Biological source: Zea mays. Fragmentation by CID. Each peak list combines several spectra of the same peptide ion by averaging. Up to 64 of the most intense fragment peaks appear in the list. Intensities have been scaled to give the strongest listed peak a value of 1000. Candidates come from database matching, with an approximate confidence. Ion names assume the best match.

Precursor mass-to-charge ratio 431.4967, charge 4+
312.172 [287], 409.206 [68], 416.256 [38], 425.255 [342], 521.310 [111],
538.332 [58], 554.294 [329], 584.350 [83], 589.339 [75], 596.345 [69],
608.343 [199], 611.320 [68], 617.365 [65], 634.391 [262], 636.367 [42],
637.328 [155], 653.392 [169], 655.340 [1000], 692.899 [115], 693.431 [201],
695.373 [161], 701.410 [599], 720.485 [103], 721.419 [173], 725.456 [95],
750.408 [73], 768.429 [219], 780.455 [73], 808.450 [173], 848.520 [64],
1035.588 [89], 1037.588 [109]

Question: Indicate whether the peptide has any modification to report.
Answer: No, none.

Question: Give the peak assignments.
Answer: 312.172 -> y_2 +HR | 425.255 -> y_3 +L | 554.294 -> y_4 +E | 655.340 -> y_5 +T | 768.429 -> y_6 +L | 1035.588 -> y_9 +PGI | 596.345 -> y_10²⁺ +R | 701.410 -> y_12²⁺ +PL | 637.328 -> y_5-H2O | 750.408 -> y_6-H2O | 692.899 -> y_12-NH3²⁺ | 521.310 -> PLRPG internal | 634.391 -> PLRPGI internal

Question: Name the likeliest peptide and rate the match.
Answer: FSSPLRPGILTELHR
Posterior probability: 0.99

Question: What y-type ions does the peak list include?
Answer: y2, y3, y4, y5, y6, y9, y10 and y12.